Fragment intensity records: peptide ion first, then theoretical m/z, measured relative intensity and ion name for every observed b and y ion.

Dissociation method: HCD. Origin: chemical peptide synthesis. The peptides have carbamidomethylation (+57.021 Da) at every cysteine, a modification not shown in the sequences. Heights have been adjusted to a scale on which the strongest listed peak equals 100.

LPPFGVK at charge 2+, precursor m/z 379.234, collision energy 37
147.1128 <47%> "y1"
211.1441 <10%> "b2"
246.1812 <13%> "y2"
274.1656 <16%> "y5(2+)"
303.2027 <51%> "y3"
322.6920 <18%> "y6(2+)"
450.2711 <45%> "y4"
512.2867 <3%> "b5"
547.3239 <100%> "y5"
644.3766 <25%> "y6"

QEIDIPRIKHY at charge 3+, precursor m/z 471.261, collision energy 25
182.0812 <27%> "y1"
258.1085 <5%> "b2"
319.1401 <16%> "y2"
407.2401 <36%> "y6(2+)"
463.7822 <61%> "y7(2+)"
521.2957 <100%> "y8(2+)"
577.8376 <70%> "y9(2+)"
615.8513 <10%> "b10(2+)"
642.3589 <9%> "y10(2+)"
813.4730 <6%> "y6"

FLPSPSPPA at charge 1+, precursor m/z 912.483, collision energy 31
187.1077 <9%> "y2"
261.1598 <3%> "b2"
284.1605 <100%> "y3"
358.2125 <2%> "b3"
371.1925 <3%> "y4"
445.2445 <1%> "b4"
468.2453 <16%> "y5"
555.2773 <2%> "y6"
629.3293 <2%> "b6"
652.3301 <18%> "y7"
765.4141 <2%> "y8"

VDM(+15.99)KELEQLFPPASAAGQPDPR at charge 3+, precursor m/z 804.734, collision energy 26
175.1190 <4%> "y1"
272.1717 <60%> "y2"
406.2065 <3%> "y8(2+)"
484.2514 <4%> "y4"
495.2340 <8%> "b8(2+)"
551.7761 <13%> "b9(2+)"
582.2938 <100%> "y12(2+)"
612.3100 <2%> "y5"
625.3103 <6%> "b10(2+)"
655.8280 <5%> "y13(2+)"
669.3315 <8%> "y6"
673.8367 <2%> "b11(2+)"
732.3597 <3%> "b6"
740.3686 <4%> "y7"
811.4057 <2%> "y8"
861.4022 <3%> "b7"
898.4377 <5%> "y9"
969.4749 <2%> "y10"
989.4608 <7%> "b8"
1066.5276 <21%> "y11"
1102.5449 <13%> "b9"
1163.5803 <43%> "y12"
1249.6133 <34%> "b10"
1310.6488 <2%> "y13"
1346.6660 <4%> "b11"

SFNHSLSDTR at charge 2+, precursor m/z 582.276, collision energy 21
175.1190 <1%> "y1"
235.1077 <4%> "b2"
276.1666 <100%> "y2"
349.1506 <1%> "b3"
391.1936 <1%> "y3"
408.2039 <7%> "y7(2+)"
465.2254 <23%> "y8(2+)"
478.2256 <4%> "y4"
486.2096 <8%> "b4"
538.7596 <2%> "y9(2+)"
591.3097 <6%> "y5"
678.3417 <16%> "y6"
686.3256 <4%> "b6"
773.3577 <1%> "b7"
815.4006 <7%> "y7"
888.3846 <80%> "b8"
929.4435 <4%> "y8"
989.4323 <1%> "b9"

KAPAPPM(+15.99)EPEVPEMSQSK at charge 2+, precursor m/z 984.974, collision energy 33
147.1128 <15%> "y1"
200.1394 <6%> "b2"
234.1448 <21%> "y2"
362.2034 <5%> "y3"
368.2292 <9%> "b4"
449.2354 <16%> "y4"
580.2759 <11%> "y5"
709.3185 <3%> "y6"
752.8365 <8%> "y13(2+)"
760.8598 <4%> "b14(2+)"
801.3629 <100%> "y14(2+)"
806.3713 <52%> "y7"
836.8815 <4%> "y15(2+)"
885.4078 <7%> "y16(2+)"
905.4397 <9%> "y8"
1064.5081 <3%> "b10"
1131.5350 <28%> "y10"
1163.5765 <16%> "b11"
1260.5776 <5%> "y11"
1389.6719 <4%> "b13"
1407.6130 <3%> "y12"
1504.6658 <6%> "y13"
1601.7186 <15%> "y14"

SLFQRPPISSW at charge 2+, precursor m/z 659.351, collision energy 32
201.1234 <41%> "b2"
205.0972 <94%> "y1"
292.1292 <59%> "y2"
348.1918 <8%> "b3"
365.2057 <7%> "b6(2+)"
379.1612 <10%> "y3"
413.7321 <9%> "b7(2+)"
470.2742 <2%> "b8(2+)"
476.2504 <3%> "b4"
513.7902 <3%> "b9(2+)"
557.3062 <3%> "b10(2+)"
559.2931 <3%> "y9(2+)"
589.2980 <6%> "y5"
632.3515 <70%> "b5"
686.3508 <78%> "y6"
729.4042 <4%> "b6"
826.4570 <16%> "b7"
842.4519 <41%> "y7"
939.5411 <54%> "b8"
970.5105 <58%> "y8"
1026.5731 <44%> "b9"
1113.6051 <37%> "b10"
1117.5789 <100%> "y9"

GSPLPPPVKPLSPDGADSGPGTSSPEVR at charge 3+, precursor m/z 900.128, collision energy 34
175.1190 <77%> "y1"
242.1135 <96%> "b3"
274.1874 <43%> "y2"
452.2504 <54%> "b5"
465.2380 <33%> "y9(2+)"
500.2827 <38%> "y4"
587.3148 <36%> "y5"
674.3468 <51%> "y6"
764.8474 <19%> "y16(2+)"
775.3945 <23%> "y7"
813.4303 <16%> "b17(2+)"
832.4159 <35%> "y8"
929.4687 <81%> "y9"
977.4792 <16%> "y20(2+)"
986.4902 <60%> "y10"
1073.5222 <60%> "y11"
1124.0662 <100%> "y23(2+)"
1188.5491 <32%> "y12"
1316.6077 <31%> "y14"
1431.6346 <26%> "y15"
1528.6874 <25%> "y16"
1825.8562 <16%> "y19"

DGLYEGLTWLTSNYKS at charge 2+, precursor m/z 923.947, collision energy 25
173.0557 <4%> "b2"
234.1448 <26%> "y2"
286.1397 <100%> "b3"
397.2082 <13%> "y3"
449.2031 <27%> "b4"
511.2511 <18%> "y4"
578.2457 <27%> "b5"
598.2831 <48%> "y5"
635.2672 <16%> "b6"
699.3308 <68%> "y6"
699.8486 <2%> "y12(2+)"
748.3512 <25%> "b7"
781.3803 <29%> "y13(2+)"
812.4149 <47%> "y7"
837.9223 <3%> "y14(2+)"
849.3989 <21%> "b8"
998.4942 <52%> "y8"
1035.4781 <8%> "b9"
1099.5419 <72%> "y9"
1148.5623 <10%> "b10"
1212.6259 <13%> "y10"
1249.6100 <4%> "b11"
1269.6473 <59%> "y11"
1398.6899 <17%> "y12"

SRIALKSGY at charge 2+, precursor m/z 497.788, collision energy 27
182.0812 <41%> "y1"
239.1026 <24%> "y2"
244.1404 <6%> "b2"
326.1347 <29%> "y3"
335.2239 <4%> "b6(2+)"
357.2245 <3%> "b3"
378.7400 <44%> "b7(2+)"
407.2507 <41%> "b8(2+)"
428.2616 <11%> "b4"
454.2296 <14%> "y4"
541.3456 <44%> "b5"
567.3137 <6%> "y5"
638.3508 <5%> "y6"
669.4406 <100%> "b6"
751.4349 <8%> "y7"
756.4727 <12%> "b7"
813.4941 <6%> "b8"

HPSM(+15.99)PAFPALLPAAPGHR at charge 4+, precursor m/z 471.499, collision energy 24
175.1190 <4%> "y1"
233.6297 <31%> "y4(2+)"
235.0968 <7%> "b4(2+)"
235.1190 <6%> "b2"
269.1483 <3%> "y5(2+)"
283.6232 <11%> "b5(2+)"
319.1418 <48%> "b6(2+)"
353.1932 <26%> "y7(2+)"
367.2172 <21%> "y11(3+)"
392.6760 <7%> "b7(2+)"
409.7352 <4%> "y8(2+)"
416.2400 <3%> "y12(3+)"
466.2521 <29%> "y4"
469.1864 <67%> "b4"
472.2700 <11%> "y14(3+)"
533.2629 <3%> "b10(2+)"
537.2892 <6%> "y5"
550.3222 <32%> "y11(2+)"
589.8050 <4%> "b11(2+)"
608.3263 <5%> "y6"
623.8564 <16%> "y12(2+)"
637.2762 <25%> "b6"
705.3791 <100%> "y7"
784.3447 <18%> "b7"
818.4631 <9%> "y8"
931.5472 <6%> "y9"
952.4346 <4%> "b9"

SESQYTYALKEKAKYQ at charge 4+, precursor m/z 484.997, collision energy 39
147.0764 <72%> "y1"
213.1271 <3%> "y5(3+)"
217.0819 <100%> "b2"
304.1139 <12%> "b3"
310.1397 <62%> "y2"
319.1870 <2%> "y5(2+)"
432.1725 <14%> "b4"
438.2347 <27%> "y3"
447.7558 <27%> "y7(2+)"
448.2504 <14%> "y11(3+)"
504.2979 <22%> "y8(2+)"
509.2718 <22%> "y4"
539.8164 <34%> "y9(2+)"
595.2358 <8%> "b5"
621.3481 <29%> "y10(2+)"
637.3668 <27%> "y5"
671.8719 <11%> "y11(2+)"
753.4036 <5%> "y12(2+)"
766.4094 <30%> "y6"
894.5043 <22%> "y7"
1007.5884 <9%> "y8"
1078.6255 <7%> "y9"
1241.6888 <2%> "y10"